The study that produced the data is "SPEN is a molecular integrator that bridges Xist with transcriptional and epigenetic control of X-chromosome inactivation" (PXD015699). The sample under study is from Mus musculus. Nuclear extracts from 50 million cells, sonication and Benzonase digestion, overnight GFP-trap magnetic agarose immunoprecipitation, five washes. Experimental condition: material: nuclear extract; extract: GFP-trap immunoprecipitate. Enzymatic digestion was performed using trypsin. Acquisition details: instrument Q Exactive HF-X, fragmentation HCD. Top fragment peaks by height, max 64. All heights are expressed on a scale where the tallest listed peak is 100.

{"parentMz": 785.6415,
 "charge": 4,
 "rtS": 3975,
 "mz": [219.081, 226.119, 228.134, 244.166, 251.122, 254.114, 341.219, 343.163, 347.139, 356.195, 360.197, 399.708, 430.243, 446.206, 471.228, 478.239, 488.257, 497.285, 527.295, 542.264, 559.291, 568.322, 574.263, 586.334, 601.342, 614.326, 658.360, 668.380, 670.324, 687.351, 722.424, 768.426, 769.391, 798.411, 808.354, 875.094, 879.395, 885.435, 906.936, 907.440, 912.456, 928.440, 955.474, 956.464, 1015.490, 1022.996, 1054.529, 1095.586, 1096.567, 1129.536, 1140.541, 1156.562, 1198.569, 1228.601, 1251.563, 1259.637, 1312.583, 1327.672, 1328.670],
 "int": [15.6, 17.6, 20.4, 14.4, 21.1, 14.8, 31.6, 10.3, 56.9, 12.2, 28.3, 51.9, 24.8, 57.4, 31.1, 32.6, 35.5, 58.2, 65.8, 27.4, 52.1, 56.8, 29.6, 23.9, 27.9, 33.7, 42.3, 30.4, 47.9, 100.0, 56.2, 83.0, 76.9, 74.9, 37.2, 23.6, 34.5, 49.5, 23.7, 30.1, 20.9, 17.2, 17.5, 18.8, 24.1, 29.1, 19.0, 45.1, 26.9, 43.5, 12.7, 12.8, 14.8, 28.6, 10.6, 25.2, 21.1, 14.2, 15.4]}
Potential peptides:
* SSPALKEDSVDVVLEDCKEPLSPSSPPTGR (confidence 90%)
Mods: none | Elemental formula: C133H219N35O50S | Monoisotopic mass: 3138.5391 Da | Precursor error: -0.7 ppm | Intensity explained: 33% | Source protein: DNA (cytosine-5)-methyltransferase 3-like (Dnmt3l, Q9CWR8) | Location: 40-69 | Taxon: Mus musculus | Observed mass: 3138.537 Da
Labelled peaks: 254.114 -> b_3-H2O | 343.163 -> b_4 | 347.139 -> int. DCK | 399.708 -> y_8^2+ | 430.243 -> y_4 | 527.295 -> y_5 | 614.326 -> y_6 | 798.411 -> y_8 | 885.435 -> y_9 | 906.936 -> y_17^2+ | 907.440 -> y_17^2+ isotope | 956.464 -> y_18^2+ | 1022.996 -> b_19^2+ | 1054.529 -> y_20-H2O^2+ | 1095.586 -> y_11 | 1129.536 -> b_11 | 1156.562 -> y_22^2+ | 1228.601 -> b_12 | 1327.672 -> b_13 | 1328.670 -> b_13 isotope